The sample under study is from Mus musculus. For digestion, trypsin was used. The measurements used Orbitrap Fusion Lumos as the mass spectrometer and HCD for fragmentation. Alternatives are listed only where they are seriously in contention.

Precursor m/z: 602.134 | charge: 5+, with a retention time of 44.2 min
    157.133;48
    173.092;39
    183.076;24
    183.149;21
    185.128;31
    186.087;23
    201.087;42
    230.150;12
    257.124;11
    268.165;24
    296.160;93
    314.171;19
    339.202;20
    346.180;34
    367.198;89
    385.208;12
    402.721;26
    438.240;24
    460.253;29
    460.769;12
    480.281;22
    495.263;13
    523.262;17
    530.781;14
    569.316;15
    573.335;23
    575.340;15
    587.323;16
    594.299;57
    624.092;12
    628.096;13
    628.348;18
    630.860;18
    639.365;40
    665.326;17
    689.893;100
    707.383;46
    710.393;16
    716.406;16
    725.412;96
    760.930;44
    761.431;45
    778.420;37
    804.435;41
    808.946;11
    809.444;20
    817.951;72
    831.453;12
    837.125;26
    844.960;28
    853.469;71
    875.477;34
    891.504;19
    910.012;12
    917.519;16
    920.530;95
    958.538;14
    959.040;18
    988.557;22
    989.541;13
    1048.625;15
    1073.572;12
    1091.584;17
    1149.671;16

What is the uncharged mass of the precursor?
Mass (neutral) 3005.634 Da, computed as (m/z − 1.00728) × 5.

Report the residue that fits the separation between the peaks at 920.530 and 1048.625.
That is a gap of 128.095, so it matches lysine (K) (residue mass 128.095).

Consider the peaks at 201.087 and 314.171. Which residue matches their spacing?
Difference 113.084, in line with leucine or isoleucine (L/I) (residue mass 113.084).

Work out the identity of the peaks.
460.253 is y5, 573.335 is y6 +I, 710.393 is y7 +H, 920.530 is y9 +PL, 460.769 is y9²⁺, 1048.625 is y10 +K, 1149.671 is y11 +T, 575.340 is y11²⁺, 639.365 is y12²⁺ +Q, 689.893 is y13²⁺ +T, 725.412 is y14²⁺ +A, 760.930 is y15²⁺ +A, 817.951 is y16²⁺ +N, 853.469 is y17²⁺ +A, 569.316 is y17³⁺, 910.012 is y18²⁺ +I, 958.538 is y19²⁺ +P, 837.125 is y26³⁺, 201.087 is b2 +EA, 314.171 is b3 +L, 385.208 is b4 +A, 1091.584 is b12, 630.860 is y12-NH3²⁺, 716.406 is y14-H2O²⁺, 808.946 is y16-H2O²⁺, 809.444 is y16-NH3²⁺, 844.960 is y17-NH3²⁺, 183.076 is b2-H2O, 296.160 is b3-H2O, 367.198 is b4-H2O, 480.281 is b5-H2O, 1073.572 is b12-H2O, 173.092 is a2, 157.133 is internal AL-CO, 185.128 is internal AL, 186.087 is internal AN, 230.150 is internal TK, 257.124 is internal ANA, 339.202 is internal GAPI, 761.431 is y15²⁺ 13C, 959.040 is y19²⁺ 13C

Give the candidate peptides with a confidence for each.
{"EALAIAVSHAGAPIANAATQTKPLHIGNAAK": 0.99}

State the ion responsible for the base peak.
m/z 689.893 is assigned as y13²⁺, that is, the last 13 residues (TQTKPLHIGNAAK), charge 2+.

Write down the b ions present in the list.
b2, b3, b4 and b12.